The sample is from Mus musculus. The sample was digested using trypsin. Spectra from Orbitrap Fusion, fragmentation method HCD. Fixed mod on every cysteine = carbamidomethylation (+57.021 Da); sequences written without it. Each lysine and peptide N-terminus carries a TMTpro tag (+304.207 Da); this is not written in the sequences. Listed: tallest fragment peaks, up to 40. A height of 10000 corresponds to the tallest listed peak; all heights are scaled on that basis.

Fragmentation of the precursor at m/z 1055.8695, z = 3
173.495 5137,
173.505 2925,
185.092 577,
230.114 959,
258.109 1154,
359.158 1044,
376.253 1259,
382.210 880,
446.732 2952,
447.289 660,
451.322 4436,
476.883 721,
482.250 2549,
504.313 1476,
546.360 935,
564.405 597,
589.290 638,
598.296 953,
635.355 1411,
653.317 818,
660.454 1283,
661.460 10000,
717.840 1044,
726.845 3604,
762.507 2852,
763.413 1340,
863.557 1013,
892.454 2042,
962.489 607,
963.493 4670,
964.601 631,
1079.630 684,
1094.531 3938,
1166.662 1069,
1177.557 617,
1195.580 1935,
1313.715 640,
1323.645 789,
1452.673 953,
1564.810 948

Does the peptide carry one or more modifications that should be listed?
Negative.

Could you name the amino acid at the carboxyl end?
K, lysine.

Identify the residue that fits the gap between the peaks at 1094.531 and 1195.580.
Observed difference: 101.049. Matching residue: threonine (T). Residue mass: 101.048.

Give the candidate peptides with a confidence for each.
AQMQEAMTQEVSDVFSDTTTPIK (prob. 0.99)

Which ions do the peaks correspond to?
451.322 (y1); 564.405 (y2); 661.460 (y3); 762.507 (y4); 863.557 (y5); 964.601 (y6); 1079.630 (y7); 1166.662 (y8); 376.253 (b1); 504.313 (b2); 635.355 (b3); 763.413 (b4); 892.454 (b5); 963.493 (b6); 1094.531 (b7); 1195.580 (b8); 1323.645 (b9); 1452.673 (b10); 1177.557 (b8-18); 230.114 (TQ internal); 258.109 (QE internal); 359.158 (TQE internal)

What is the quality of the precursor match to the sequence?
Taking 1055.8695 as the calculated m/z, the error equals 0.0 ppm.

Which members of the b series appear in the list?
b1, b2, b3, b4, b5, b6, b7, b8, b9 and b10.

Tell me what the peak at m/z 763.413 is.
The ion b4 accounts for m/z 763.413: the first 4 residues (AQMQ), charge 1+.

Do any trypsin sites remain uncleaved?
The peptide contains none.